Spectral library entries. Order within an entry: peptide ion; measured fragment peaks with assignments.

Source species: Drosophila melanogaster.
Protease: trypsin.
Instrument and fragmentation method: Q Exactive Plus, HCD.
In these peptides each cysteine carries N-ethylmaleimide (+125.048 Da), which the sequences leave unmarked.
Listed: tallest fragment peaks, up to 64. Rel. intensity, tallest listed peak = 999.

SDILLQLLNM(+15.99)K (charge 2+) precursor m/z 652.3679
97.1702 → 38
101.0713 → 21 Imm-Q
110.0717 → 21
120.0810 → 182
129.1024 → 173 y1-H2O
130.0865 → 54 y1-NH3
142.1227 → 29
147.1129 → 200 y1
152.1072 → 21
187.1442 → 95
197.1284 → 22
199.1806 → 51
203.0663 → 55 b2
215.1394 → 45
217.1336 → 267
218.1502 → 22
227.1756 → 57
233.1650 → 53
242.1496 → 28
245.1286 → 956
261.1596 → 52
276.1709 → 72
288.1548 → 36 a3
294.1478 → 48 y2
294.1813 → 609
300.1547 → 21
316.1503 → 304 b3
330.2179 → 19
334.1400 → 46
342.2019 → 20 internal-DIL
344.1931 → 46 y3-CH4SO
355.2343 → 45 internal-LLQ
358.2126 → 999
391.1651 → 33 y3-NH3
392.1957 → 47
401.2400 → 37 a4
407.2653 → 482
408.1911 → 219 y3
429.2349 → 153 b4
457.2787 → 31 y4-CH4SO
477.2863 → 282
505.2809 → 270
521.2752 → 89 y4
523.2928 → 68
542.3178 → 42 b5
554.3336 → 130
564.3180 → 21
570.3597 → 37 y5-CH4SO
633.3760 → 82
634.3575 → 100 y5
670.3780 → 33 b6
681.3905 → 41
698.4188 → 59 y6-CH4SO
744.4072 → 21
745.3917 → 79 y6-NH3
762.4183 → 118 y6
783.4617 → 39 b7
806.8798 → 24
811.5041 → 75 y7-CH4SO
847.9198 → 22
875.5021 → 164 y7
879.9162 → 28
924.5876 → 49 y8-CH4SO
988.5873 → 94 y8
Conf.: almost certain, 99%

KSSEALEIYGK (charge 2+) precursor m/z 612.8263
86.0971 → 210 Imm-L/I
91.0579 → 45
97.1684 → 48
97.1716 → 42
101.0713 → 39
101.1077 → 103 a1
102.0554 → 76 Imm-E
110.0718 → 81
129.1025 → 999 y1-H2O
130.0864 → 106 y1-NH3
136.0757 → 136 Imm-Y
147.1130 → 209 y1
167.0554 → 58
173.1287 → 38
175.1189 → 117
186.1239 → 70 y2-H2O
187.1083 → 40 y2-NH3
198.1237 → 65 b2-H2O
203.0849 → 194
204.1344 → 359 y2
213.0871 → 66
216.1342 → 78 b2
221.0839 → 48
239.0948 → 226
241.0914 → 148
285.0100 → 55
299.0617 → 175
301.0582 → 145
355.0697 → 545
355.1610 → 47
357.0672 → 911
367.1976 → 288 y3
373.0804 → 87
375.0783 → 119
408.1254 → 41
409.1275 → 54
417.0347 → 74
420.9926 → 44
480.2812 → 91 y4
491.0558 → 42
579.8225 → 194
580.3229 → 236
590.6572 → 45
603.3105 → 96
603.8218 → 216 p-H2O++
604.3149 → 264 p-NH3++
609.3268 → 59 y5
617.2770 → 52
671.3857 → 117
688.3634 → 41
722.4093 → 82 y6
745.3713 → 137 b7
758.4135 → 83
793.4437 → 123 y7
799.3817 → 43
815.3792 → 42
823.3977 → 52
858.4569 → 123 b8
922.4847 → 67 y8
944.4233 → 41
1009.5211 → 262 y9
1021.5194 → 84 b9
1078.5400 → 101 b10
1096.5530 → 378 y10
Conf.: almost certain, 99%